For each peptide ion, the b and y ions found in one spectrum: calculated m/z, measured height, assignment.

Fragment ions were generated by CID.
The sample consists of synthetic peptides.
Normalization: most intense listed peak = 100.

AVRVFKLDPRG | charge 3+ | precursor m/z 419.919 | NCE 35
1. [279.156,1] "y5^2"
2. [327.214,2] "b3"
3. [329.193,100] "y3"
4. [351.227,4] "b6^2"
5. [407.769,10] "b7^2"
6. [426.282,1] "b4"
7. [444.220,3] "y4"
8. [465.282,85] "b8^2"
9. [466.272,54] "y8^2"
10. [557.304,6] "y5"
11. [573.351,14] "b5"
12. [591.859,1] "b10^2"
13. [701.446,7] "b6"

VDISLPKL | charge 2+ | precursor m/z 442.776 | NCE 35
1. [132.102,2] "y1"
2. [215.103,35] "b2"
3. [260.197,4] "y2"
4. [328.187,21] "b3"
5. [335.729,24] "y6^2"
6. [357.250,53] "y3"
7. [377.229,6] "b7^2"
8. [415.219,12] "b4"
9. [470.334,28] "y4"
10. [528.303,17] "b5"
11. [557.366,100] "y5"
12. [625.356,1] "b6"
13. [670.450,89] "y6"
14. [753.451,8] "b7"
15. [785.477,16] "y7"

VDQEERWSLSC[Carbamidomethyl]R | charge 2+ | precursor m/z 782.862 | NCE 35
1. [404.692,1] "y6^2"
2. [422.182,3] "y3"
3. [482.743,13] "y7^2"
4. [535.266,3] "y4"
5. [547.264,15] "y8^2"
6. [611.785,8] "y9^2"
7. [622.298,6] "y5"
8. [675.815,100] "y10^2"
9. [733.328,1] "y11^2"
10. [757.348,4] "b6"
11. [808.377,8] "y6"
12. [943.427,1] "b7"
13. [1030.459,2] "b8"
14. [1143.543,4] "b9"
15. [1230.575,2] "b10"
16. [1390.606,2] "b11"

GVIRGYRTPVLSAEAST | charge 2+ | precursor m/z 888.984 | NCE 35
1. [270.181,3] "b3"
2. [426.282,41] "b4"
3. [452.262,7] "b8^2"
4. [478.214,10] "y5"
5. [483.304,17] "b5"
6. [500.788,3] "b9^2"
7. [550.322,24] "b10^2"
8. [565.246,3] "y6"
9. [606.864,38] "b11^2"
10. [646.367,24] "b6"
11. [647.836,10] "y12^2"
12. [650.380,28] "b12^2"
13. [678.330,7] "y7"
14. [685.899,14] "b13^2"
15. [750.420,55] "b14^2"
16. [754.397,21] "y14^2"
17. [777.399,3] "y8"
18. [785.939,76] "b15^2"
19. [802.468,72] "b7"
20. [810.939,14] "y15^2"
21. [829.455,10] "b16^2"
22. [860.473,10] "y16^2"
23. [874.452,48] "y9"
24. [975.499,14] "y10"
25. [1099.637,3] "b10"
26. [1131.600,14] "y11"
27. [1294.664,17] "y12"
28. [1351.685,100] "y13"
29. [1570.870,7] "b15"

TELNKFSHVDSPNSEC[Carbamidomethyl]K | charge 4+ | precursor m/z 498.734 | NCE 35
1. [231.098,3] "b2"
2. [262.113,2] "y4^2"
3. [293.663,2] "b5^2"
4. [307.143,3] "y2"
5. [367.661,1] "y6^2"
6. [391.505,1] "y10^3"
7. [420.207,1] "b11^3"
8. [436.186,3] "y3"
9. [452.558,3] "b12^3"
10. [479.243,16] "b8^2"
11. [490.572,100] "b13^3"
12. [519.583,4] "b14^3"
13. [523.218,11] "y4"
14. [528.777,1] "b9^2"
15. [586.320,3] "b5"
16. [587.946,2] "y15^3"
17. [615.941,2] "b16^3"
18. [629.807,11] "b11^2"
19. [630.270,12] "y11^2"
20. [630.960,1] "y16^3"
21. [637.261,2] "y5"
22. [678.333,2] "b12^2"
23. [735.355,9] "b13^2"

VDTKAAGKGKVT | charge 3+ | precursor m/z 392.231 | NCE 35
1. [120.066,3] "y1"
2. [215.103,22] "b2"
3. [219.134,3] "y2"
4. [266.676,1] "y5^2"
5. [295.187,3] "y6^2"
6. [316.150,1] "b3"
7. [330.706,1] "y7^2"
8. [366.224,10] "y8^2"
9. [386.222,17] "b8^2"
10. [404.250,6] "y4"
11. [430.272,15] "y9^2"
12. [478.780,13] "b10^2"
13. [480.795,100] "y10^2"
14. [528.314,17] "b11^2"
15. [538.309,96] "y11^2"
16. [586.320,1] "b6"
17. [589.367,3] "y6"
18. [660.404,3] "y7"
19. [731.441,9] "y8"

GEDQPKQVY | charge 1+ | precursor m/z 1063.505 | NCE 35
1. [409.208,1] "y3"
2. [430.157,2] "b4"
3. [527.210,2] "b5"
4. [537.303,3] "y4"
5. [634.356,47] "y5"
6. [655.305,8] "b6"
7. [762.414,6] "y6"
8. [783.363,39] "b7"
9. [877.441,11] "y7"
10. [882.432,100] "b8"

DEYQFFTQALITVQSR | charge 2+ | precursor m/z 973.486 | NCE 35
1. [390.210,21] "y3"
2. [408.140,1] "b3"
3. [489.278,15] "y4"
4. [536.199,2] "b4"
5. [590.326,100] "y5"
6. [683.267,7] "b5"
7. [703.410,39] "y6"
8. [769.920,3] "y13^2"
9. [816.494,23] "y7"
10. [830.336,9] "b6"
11. [851.452,6] "y14^2"
12. [887.531,22] "y8"
13. [915.973,3] "y15^2"
14. [931.383,6] "b7"
15. [1015.589,13] "y9"
16. [1059.442,7] "b8"
17. [1116.637,22] "y10"
18. [1130.479,14] "b9"
19. [1243.563,26] "b10"
20. [1263.706,17] "y11"
21. [1356.647,51] "b11"
22. [1410.774,10] "y12"
23. [1457.695,10] "b12"
24. [1538.833,19] "y13"
25. [1556.763,6] "b13"
26. [1684.822,2] "b14"
27. [1771.854,1] "b15"

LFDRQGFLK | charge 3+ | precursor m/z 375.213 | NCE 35
1. [147.113,2] "y1"
2. [261.160,10] "b2"
3. [432.240,40] "y7^2"
4. [432.722,61] "b7^2"
5. [464.287,2] "y4"
6. [489.264,1] "b8^2"
7. [505.775,100] "y8^2"
8. [717.368,1] "b6"